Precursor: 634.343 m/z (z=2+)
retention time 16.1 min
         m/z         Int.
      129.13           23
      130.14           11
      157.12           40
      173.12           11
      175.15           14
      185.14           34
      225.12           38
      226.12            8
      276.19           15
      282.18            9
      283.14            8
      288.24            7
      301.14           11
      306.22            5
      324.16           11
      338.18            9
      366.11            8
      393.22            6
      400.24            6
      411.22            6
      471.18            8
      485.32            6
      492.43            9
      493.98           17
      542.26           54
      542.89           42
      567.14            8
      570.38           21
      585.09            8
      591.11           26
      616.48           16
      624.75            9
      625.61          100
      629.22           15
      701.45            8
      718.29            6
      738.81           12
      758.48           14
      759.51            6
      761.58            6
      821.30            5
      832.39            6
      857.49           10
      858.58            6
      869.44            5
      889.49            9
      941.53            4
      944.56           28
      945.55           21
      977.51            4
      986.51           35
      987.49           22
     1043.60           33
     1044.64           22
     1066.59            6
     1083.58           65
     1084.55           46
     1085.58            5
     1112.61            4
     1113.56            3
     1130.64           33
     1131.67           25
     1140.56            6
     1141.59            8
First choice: HSVSVEVQVQR
Reliability: confident
PTMs: none
Chemical formula: C53H90N18O18
Backbone bonds with an ion: 6 of 10
Protein match: Partitioning defective 3 homolog (Pard3, Q99NH2)
Species: Mus musculus
Measured neutral mass: 1266.671 Da
Annotated peaks:
y1	175.15
y6	758.48
y7	857.49
y8	944.56
y9	1043.60
y10	1130.64
b2	225.12
b3	324.16
b4	411.22
y1-H2O	157.12
y10-H2O	1112.61
b3-H2O	306.22
b4-H2O	393.22
precursor-H2O++	625.61
y6 isotope	759.51
y7 isotope	858.58
y8 isotope	945.55
y9 isotope	1044.64
y10 isotope	1131.67

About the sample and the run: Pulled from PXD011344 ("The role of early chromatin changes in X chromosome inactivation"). Sample source (organism): Mus musculus. Conditions of this sample: strain: TX1072 female embryonic stem cell line or derived clone; material: embryonic stem cell nuclear extract; extract: anti-FLAG immunoprecipitation, on-bead digest. Enzymatic digestion was performed using trypsin. Acquisition details: instrument Orbitrap Fusion, fragmentation HCD. Fragment tolerance: 0.5 m/z.